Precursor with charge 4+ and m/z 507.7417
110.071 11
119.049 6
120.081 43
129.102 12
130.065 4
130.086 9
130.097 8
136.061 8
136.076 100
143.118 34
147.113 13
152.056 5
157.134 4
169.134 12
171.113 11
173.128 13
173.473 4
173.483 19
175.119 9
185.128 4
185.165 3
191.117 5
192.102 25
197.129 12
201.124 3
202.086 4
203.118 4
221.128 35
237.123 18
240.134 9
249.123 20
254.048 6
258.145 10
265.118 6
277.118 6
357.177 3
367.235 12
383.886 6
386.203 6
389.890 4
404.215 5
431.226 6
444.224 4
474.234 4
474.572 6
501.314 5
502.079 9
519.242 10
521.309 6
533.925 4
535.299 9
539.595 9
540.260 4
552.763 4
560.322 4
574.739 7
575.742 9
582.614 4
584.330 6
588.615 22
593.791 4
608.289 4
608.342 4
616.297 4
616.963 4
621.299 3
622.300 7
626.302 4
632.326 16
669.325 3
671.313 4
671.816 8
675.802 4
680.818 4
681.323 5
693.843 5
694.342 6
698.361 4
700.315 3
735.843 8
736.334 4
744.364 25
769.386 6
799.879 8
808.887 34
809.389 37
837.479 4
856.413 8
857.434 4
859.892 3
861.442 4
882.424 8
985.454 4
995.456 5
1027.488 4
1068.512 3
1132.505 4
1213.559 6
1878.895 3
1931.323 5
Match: YTFETSRWTSHLDQEK (very high, 99%)
Modified residues: none
Calculated mass: 2026.9385 Da
Precursor mass error: -0.4 ppm
Matched intensity: 53%
From protein: HAD family hydrolase (K1I37_21270, T0CWP6)
Protein positions: 28-43
Observed mass: 2026.938 Da
Order taken from the database: S6-T9, Q14-E15
Fragment matches:
110.07 imm(H)
120.08 imm(F)
129.10 y1-H2O
130.09 y1-NH3
136.08 imm(Y)
147.11 y1
221.13 internal TF-CO
237.12 a2
249.12 internal TF
258.15 y2-H2O
265.12 b2
277.12 internal FE
357.18 internal LDQ
386.20 y3-H2O
404.22 y3
474.23 internal ETSR
519.24 y4
539.60 y13 3+
588.62 y14 3+
622.30 y15 3+
632.33 y5
693.84 y11 2+
694.34 y11 2+ 13C
744.36 y12 2+
769.39 y6
799.88 y13-H2O 2+
808.89 y13 2+
809.39 y13 2+ 13C
856.41 y7
882.42 y14 2+

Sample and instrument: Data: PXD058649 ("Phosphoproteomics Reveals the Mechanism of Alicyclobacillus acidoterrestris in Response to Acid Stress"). The origin of the sample is Alicyclobacillus acidoterrestris. Sample details: material: cells; medium: AAM medium. Digestion enzyme: trypsin. Mass spectrometer: Q Exactive HF. Fragmentation method: HCD.